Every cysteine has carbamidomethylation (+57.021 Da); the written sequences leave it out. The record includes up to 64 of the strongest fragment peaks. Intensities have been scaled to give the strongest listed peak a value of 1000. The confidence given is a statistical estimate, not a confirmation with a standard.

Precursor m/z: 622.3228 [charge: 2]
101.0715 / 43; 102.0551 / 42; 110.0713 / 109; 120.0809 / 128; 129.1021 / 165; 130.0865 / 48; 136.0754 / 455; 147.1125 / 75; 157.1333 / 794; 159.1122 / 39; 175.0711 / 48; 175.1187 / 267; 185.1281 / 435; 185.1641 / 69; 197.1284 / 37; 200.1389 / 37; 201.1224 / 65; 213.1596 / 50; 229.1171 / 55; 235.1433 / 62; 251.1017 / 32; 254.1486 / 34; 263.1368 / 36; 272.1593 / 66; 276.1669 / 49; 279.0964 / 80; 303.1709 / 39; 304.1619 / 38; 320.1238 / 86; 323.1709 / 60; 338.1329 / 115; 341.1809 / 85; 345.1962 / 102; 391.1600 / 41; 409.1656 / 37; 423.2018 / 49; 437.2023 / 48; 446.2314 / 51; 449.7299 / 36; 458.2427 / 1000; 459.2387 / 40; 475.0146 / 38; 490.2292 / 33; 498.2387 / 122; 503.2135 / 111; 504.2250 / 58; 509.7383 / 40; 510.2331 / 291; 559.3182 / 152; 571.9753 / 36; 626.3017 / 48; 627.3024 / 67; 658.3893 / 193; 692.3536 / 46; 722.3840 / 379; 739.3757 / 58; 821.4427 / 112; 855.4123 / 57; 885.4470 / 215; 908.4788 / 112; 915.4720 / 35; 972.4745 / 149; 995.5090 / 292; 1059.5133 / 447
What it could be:
1. AISSYVISM(ox)TR - very strong, 99%
Formula: C53H90N14O18S; Calculated mass: 1242.6278 Da; Share of listed intensity explained: 64%; Cleavages seen: 8 of 10; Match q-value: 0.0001; Source protein: ACT domain-containing protein (AXG93_4697s1240, A0A176VPA5); Residues: 711-721; Observed mass: 1242.631 Da; Residues whose order the peaks leave open: A1-I2, V6-I7
Peak annotations:
* 175.1187 = y1
* 276.1669 = y2
* 423.2018 = y3
* 510.2331 = y4
* 722.3840 = y6
* 885.4470 = y7
* 972.4745 = y8
* 1059.5133 = y9
* 185.1281 = b2
* 272.1593 = b3
* 821.4427 = b8
* 446.2314 = y4-CH4SO
* 559.3182 = y5-CH4SO
* 658.3893 = y6-CH4SO
* 908.4788 = y8-CH4SO
* 995.5090 = y9-CH4SO
* 254.1486 = b3-H2O
* 341.1809 = b4-H2O
* 157.1333 = a2
* 175.0711 = internal-SS
* 185.1641 = internal-VI-CO
* 201.1224 = internal-IS
* 213.1596 = internal-VI
* 235.1433 = internal-YV-CO
* 251.1017 = internal-SY
* 263.1368 = internal-YV
* 320.1238 = internal-SSY-H2O
* 338.1329 = internal-SSY
* 437.2023 = internal-SSYV
* 136.0754 = Imm-Y

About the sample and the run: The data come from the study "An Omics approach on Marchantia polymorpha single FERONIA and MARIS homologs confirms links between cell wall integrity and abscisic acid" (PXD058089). The sample analysed here came from Marchantia polymorpha. Experimental condition: run type: fraction series; material: thallus with rhizoids; pooled conditions: Tak-1, Tak-2, Mpfer-1, Mpmri-1; extract: strong cation exchange fractionation; fraction: SCX fraction 8. The proteins had been digested by trypsin. The instrument in this experiment was Q Exactive Plus; ions were fragmented by HCD.